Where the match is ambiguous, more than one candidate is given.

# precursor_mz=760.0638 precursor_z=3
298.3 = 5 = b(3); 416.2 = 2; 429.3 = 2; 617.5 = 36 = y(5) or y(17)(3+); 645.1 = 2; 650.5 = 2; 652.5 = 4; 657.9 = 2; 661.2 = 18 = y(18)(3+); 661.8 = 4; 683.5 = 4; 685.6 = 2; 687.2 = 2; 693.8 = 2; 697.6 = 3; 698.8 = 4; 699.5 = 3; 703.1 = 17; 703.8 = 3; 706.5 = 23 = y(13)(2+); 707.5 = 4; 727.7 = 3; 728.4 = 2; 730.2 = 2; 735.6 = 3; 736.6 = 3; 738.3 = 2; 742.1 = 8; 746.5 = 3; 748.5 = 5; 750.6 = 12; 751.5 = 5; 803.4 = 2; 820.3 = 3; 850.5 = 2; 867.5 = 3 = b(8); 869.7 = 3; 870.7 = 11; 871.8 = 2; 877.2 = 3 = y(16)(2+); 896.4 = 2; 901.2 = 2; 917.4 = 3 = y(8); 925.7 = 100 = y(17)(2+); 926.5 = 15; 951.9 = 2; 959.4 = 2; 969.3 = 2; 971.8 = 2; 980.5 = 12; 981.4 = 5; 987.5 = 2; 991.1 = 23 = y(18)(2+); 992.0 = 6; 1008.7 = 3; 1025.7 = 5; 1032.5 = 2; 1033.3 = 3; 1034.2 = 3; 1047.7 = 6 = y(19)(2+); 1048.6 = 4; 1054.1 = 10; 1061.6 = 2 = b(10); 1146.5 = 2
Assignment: AIIMPNLNPPVSNATQAHAYR, probability 99%
PTMs: none | Elemental formula: C100H160N30O29S | Calculated mass: 2277.1688 Da

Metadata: The study covers Bathymodiolus thermophilus and Bathymodiolus azoricus. Experimental condition: material: gill tissue. The peptides come from proteins digested with trypsin. Fragment masses are of low resolution, good to about 0.5 m/z.